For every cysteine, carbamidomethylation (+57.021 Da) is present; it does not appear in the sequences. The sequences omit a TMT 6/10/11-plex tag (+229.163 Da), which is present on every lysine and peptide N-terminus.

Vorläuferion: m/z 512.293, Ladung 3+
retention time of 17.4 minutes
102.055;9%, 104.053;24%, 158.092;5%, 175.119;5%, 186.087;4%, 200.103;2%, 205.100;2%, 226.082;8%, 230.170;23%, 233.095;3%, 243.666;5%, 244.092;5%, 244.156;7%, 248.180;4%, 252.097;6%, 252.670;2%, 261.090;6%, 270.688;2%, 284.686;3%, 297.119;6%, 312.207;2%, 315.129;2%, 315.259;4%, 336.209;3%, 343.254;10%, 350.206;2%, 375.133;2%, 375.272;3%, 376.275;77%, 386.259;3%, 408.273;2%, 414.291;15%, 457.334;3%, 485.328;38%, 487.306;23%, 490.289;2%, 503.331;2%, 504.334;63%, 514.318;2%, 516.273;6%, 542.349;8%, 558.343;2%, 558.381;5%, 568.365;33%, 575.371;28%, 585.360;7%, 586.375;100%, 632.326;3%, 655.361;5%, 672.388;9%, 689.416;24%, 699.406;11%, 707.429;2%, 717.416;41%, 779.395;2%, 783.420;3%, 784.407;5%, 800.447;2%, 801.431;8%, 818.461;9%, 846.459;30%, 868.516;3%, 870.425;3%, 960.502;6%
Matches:
  IAATMENAQK, probability 0.99
Formula: C60[13C]8H117N15[15N]2O20S; Monoisotopic mass: 1533.8591 Da; Explained intensity: 87%; Bonds covered: 9 of 9; Protein: Maltose/maltodextrin-binding periplasmic protein (malE, P0AEX9); Protein positions: 343-352; Protein's organism: Escherichia coli; Observed mass: 1533.857 Da; Order not fixed by the main ion series: none
Labelled peaks:
102.055	E immonium
104.053	M immonium
158.092	internal-NA-CO
186.087	internal-NA
200.103	internal-AQ
205.100	internal-TM-CO
226.082	internal-EN-H2O
230.170	tag ion
233.095	internal-TM
244.092	internal-EN
244.156	y_2-NH3^2+
252.670	y_2^2+
261.090	internal-ME
297.119	internal-ENA-H2O
315.129	internal-ENA
315.259	a_1
343.254	b_1
375.133	internal-MEN
376.275	y_1
414.291	b_2
457.334	a_3
485.328	b_3
487.306	y_2-NH3
504.334	y_2
558.343	y_3-NH3
558.381	a_4
568.365	b_4-H2O
575.371	y_3
586.375	b_4
672.388	y_4-NH3
689.416	y_4
699.406	b_5-H2O
717.416	b_5
800.447	y_5-H2O
801.431	y_5-NH3
818.461	y_5
846.459	b_6
960.502	b_7

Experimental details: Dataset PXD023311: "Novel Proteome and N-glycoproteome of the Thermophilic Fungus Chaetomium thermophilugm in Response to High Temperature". Organism: Thermochaetoides thermophila. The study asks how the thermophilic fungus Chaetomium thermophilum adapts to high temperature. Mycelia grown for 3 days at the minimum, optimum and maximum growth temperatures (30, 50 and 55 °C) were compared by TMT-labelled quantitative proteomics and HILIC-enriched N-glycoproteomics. Mycelium ground in liquid nitrogen, phenol extraction, trypsin digestion, TMT-10plex labelling, high-pH reversed-phase fractionation; HILIC glycopeptide enrichment with PNGase F deglycosylation; nanoLC-MS/MS data-dependent acquisition on Orbitrap. Conditions of this sample: strain: CGMCC 3.17990; material: mycelium; medium: CCM medium; time: 3 days growth; temperature: 30, 50 and 55 °C mixed in one TMT set; fraction: 6. Protease: trypsin. The mass spectrometer used was Q Exactive Plus, with HCD as the fragmentation method.